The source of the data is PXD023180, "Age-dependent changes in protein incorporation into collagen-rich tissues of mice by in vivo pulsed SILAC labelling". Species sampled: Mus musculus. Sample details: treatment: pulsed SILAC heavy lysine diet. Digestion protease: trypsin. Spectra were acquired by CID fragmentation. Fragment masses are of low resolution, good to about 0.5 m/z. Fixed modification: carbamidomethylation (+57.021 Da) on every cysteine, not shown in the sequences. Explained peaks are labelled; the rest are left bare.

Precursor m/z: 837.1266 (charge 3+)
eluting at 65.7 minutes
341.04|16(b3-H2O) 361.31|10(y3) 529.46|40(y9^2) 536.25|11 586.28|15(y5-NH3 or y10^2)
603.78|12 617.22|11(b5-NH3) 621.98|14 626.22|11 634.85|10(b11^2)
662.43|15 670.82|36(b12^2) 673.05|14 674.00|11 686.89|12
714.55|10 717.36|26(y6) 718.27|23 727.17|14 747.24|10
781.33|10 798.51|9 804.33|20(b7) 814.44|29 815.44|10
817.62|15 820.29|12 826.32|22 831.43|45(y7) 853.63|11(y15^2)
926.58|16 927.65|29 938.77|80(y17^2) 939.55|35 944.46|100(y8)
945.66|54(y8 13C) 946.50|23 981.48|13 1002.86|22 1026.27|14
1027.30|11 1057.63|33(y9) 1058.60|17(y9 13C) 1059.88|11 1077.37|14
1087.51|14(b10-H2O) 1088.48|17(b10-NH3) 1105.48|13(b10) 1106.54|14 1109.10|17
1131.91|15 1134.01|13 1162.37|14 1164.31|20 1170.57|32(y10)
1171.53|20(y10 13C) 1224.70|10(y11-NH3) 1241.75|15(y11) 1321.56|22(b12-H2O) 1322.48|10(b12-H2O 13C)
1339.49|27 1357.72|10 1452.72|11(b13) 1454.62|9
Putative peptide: ENDFKGLTSLYALILNNNKLTK
Probability: 99%
Calculated mass: 2508.3588 Da | Precursor error: -0.3 ppm | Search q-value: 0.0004 | Protein: Asporin (Aspn, Q99MQ4) | Protein positions: 112-133 | Species: Mus musculus